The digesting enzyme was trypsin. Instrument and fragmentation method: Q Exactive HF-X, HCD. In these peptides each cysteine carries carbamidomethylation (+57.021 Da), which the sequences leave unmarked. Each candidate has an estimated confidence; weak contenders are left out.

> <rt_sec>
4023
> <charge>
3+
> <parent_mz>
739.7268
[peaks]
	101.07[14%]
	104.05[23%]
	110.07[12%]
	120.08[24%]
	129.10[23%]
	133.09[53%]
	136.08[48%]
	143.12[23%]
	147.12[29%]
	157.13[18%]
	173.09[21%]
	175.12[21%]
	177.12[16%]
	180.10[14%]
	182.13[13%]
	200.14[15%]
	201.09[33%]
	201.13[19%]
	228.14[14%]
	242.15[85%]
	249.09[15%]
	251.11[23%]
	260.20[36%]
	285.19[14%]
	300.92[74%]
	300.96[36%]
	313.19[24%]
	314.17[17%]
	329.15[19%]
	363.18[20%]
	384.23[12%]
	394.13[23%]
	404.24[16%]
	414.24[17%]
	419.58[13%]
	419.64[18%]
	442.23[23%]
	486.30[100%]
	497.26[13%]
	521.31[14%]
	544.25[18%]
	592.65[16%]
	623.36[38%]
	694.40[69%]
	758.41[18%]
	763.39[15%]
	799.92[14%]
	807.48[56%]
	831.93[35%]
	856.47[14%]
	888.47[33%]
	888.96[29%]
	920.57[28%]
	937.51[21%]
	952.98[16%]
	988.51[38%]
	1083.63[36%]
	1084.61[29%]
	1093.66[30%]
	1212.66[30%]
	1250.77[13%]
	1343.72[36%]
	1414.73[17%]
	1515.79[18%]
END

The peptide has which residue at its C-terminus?
Lysine, written K.

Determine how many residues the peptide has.
20 residues long.

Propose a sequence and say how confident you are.
  AGIAEIM[+15.9949]TAMEYLIAHPEIK, probability 99%

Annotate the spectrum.
| m/z | ion |
|---|---|
| 486.30 | y4 |
| 242.15 | b3 |
| 694.40 | y6 |
| 807.48 | y7 |
| 136.08 | Imm-Y |
| 623.36 | y5 |
| 988.51 | y17++ |
| 1083.63 | y9 |
| 260.20 | y2 |
| 1343.72 | y11 |
| 831.93 | y14++ |
| 201.09 | AE internal |
| 888.47 | y15++ |
| 1212.66 | y10 |
| 147.12 | y1 |
| 920.57 | y8 |
| 313.19 | b4 |
| 104.05 | Imm-M |
| 129.10 | y1-H2O |
| 442.23 | b5 |
| 173.09 | TA internal |
| 758.41 | y13++ |
| 1515.79 | y13 |
| 314.17 | IAE internal |
| 414.24 | a5 |
| 404.24 | y7++ |
| 952.98 | y16++ |
| 249.09 | M[+15.9949]T internal |
| 285.19 | a4 |
| 856.47 | y15-CH4SO++ |
| 799.92 | y14-CH4SO++ |
| 101.07 | a2 |
| 110.07 | Imm-H |